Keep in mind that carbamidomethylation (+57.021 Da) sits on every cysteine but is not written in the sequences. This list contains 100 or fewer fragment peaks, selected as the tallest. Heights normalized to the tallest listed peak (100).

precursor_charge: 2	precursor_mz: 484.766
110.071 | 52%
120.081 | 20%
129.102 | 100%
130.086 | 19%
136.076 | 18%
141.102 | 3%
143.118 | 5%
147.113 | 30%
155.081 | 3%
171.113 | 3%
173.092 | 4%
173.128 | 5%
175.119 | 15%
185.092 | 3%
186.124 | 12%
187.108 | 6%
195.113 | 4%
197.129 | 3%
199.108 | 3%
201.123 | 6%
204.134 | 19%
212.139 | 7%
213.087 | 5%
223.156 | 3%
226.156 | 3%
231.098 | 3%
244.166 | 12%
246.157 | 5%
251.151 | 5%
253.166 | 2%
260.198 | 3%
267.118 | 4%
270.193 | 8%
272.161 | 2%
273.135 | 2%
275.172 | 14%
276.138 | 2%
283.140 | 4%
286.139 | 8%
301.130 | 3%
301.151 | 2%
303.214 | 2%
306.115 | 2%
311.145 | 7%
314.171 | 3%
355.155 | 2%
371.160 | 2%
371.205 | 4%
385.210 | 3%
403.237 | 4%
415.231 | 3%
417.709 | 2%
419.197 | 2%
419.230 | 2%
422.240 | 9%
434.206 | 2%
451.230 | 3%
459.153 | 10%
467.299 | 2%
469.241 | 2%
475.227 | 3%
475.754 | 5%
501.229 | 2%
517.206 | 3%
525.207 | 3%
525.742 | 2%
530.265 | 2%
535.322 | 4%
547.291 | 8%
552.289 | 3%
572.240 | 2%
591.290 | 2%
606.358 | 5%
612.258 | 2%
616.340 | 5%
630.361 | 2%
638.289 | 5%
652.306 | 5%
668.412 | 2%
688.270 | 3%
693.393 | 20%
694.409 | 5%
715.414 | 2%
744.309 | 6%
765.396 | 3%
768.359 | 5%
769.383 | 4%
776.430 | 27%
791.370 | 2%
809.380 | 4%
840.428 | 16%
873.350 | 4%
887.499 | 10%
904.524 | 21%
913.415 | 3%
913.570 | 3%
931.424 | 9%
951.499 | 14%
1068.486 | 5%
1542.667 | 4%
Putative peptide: KM[+15.9949]SALFAGK
Match probability: 99%
Modified residues: oxidation on M2 | Monoisotopic mass: 967.5161 Da | Share of listed intensity explained: 45% | Bonds covered: 8 of 8 | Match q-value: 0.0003 | Measured neutral mass: 967.517 Da
Fragment matches: y1 at 147.113; y2 at 204.134; y3 at 275.172; y4 at 422.240; y5 at 535.322; y6 at 606.358; y7 at 693.393; y8 at 840.428; b2 at 276.138; b4 at 434.206; b5 at 547.291; b7 at 765.396; y1-H2O at 129.102; y1-NH3 at 130.086; y2-H2O at 186.124; y2-NH3 at 187.108; y8-CH4SO at 776.430; b2-CH4SO at 212.139; b5-NH3 at 530.265; b6-CH4SO at 630.361; int. SAL at 272.161; int. M[+15.9949]SAL at 419.197; int. SALF at 419.230; immonium F at 120.081
Looks chimeric with: DGKPDMDIHYTDHGNPK (4+), giving y2 at 244.166; b3 at 301.151; y4 at 415.231; y5 at 552.289; y7 at 768.359; y8 at 931.424; y9 at 1068.486; y13 at 1542.667

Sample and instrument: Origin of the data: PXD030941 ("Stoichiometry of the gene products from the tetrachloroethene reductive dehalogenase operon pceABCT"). Digest: trypsin. The spectra were recorded on Orbitrap Exploris 480.